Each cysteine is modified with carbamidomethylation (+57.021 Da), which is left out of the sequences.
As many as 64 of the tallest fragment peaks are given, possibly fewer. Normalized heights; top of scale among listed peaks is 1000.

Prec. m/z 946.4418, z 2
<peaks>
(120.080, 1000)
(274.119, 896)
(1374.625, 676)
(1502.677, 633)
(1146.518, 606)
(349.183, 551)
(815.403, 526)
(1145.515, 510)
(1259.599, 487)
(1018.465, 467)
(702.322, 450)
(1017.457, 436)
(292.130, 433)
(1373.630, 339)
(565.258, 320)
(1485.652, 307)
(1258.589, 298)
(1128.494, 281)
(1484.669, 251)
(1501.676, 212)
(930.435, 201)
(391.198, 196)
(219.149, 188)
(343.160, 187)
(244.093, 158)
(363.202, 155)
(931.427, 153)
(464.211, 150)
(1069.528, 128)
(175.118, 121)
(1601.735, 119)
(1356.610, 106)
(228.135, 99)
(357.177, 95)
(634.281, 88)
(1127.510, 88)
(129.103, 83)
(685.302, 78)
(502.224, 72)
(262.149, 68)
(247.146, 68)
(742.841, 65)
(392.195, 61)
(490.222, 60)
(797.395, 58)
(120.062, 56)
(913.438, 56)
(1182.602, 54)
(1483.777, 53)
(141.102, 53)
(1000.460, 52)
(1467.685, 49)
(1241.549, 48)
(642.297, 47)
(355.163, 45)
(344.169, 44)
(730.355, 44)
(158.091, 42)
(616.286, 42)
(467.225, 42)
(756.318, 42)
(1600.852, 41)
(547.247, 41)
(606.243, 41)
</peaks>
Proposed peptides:
1. GSFVQDIQSDIHTDSSR, probability 99%
PTMs: none
Calculated mass: 1890.8708 Da
Error: -0.9 ppm
Share of listed intensity explained: 74%
Backbone bonds with an ion: 14 of 16
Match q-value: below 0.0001
Organism: Mus musculus
Measured neutral mass: 1890.869 Da
Interpreted peaks: 120.080 imm F; 158.091 y1-17; 175.118 y1; 219.149 internal FV-28; 228.135 internal VQ; 244.093 internal QD; 247.146 internal FV; 262.149 y2; 274.119 b3-18; 292.130 b3; 343.160 internal VQD; 349.183 y3; 357.177 internal QDI; 363.202 a4; 391.198 b4; 464.211 y4; 467.225 internal DIHT; 502.224 b5-17; 547.247 y5-18; 565.258 y5; 634.281 b6; 685.302 y6-17; 702.322 y6; 730.355 b7-17; 742.841 y13-17^2; 797.395 y7-18; 815.403 y7; 930.435 y8; 1017.457 y9; 1018.465 y9+i; 1127.510 y10-18; 1128.494 y10-17; 1145.515 y10; 1146.518 y10+i; 1258.589 y11; 1356.610 y12-17; 1373.630 y12; 1484.669 y13-17; 1501.676 y13

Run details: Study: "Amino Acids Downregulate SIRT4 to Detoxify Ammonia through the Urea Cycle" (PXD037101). This sample is of Mus musculus origin. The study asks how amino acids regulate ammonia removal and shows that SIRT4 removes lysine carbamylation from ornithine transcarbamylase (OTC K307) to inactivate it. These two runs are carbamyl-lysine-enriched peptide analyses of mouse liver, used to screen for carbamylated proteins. Recorded for this sample: material: liver; extract: carbamyl-lysine peptide immunoenrichment. Proteolytic enzyme: trypsin. Fragmentation: HCD; instrument: Orbitrap Fusion Lumos.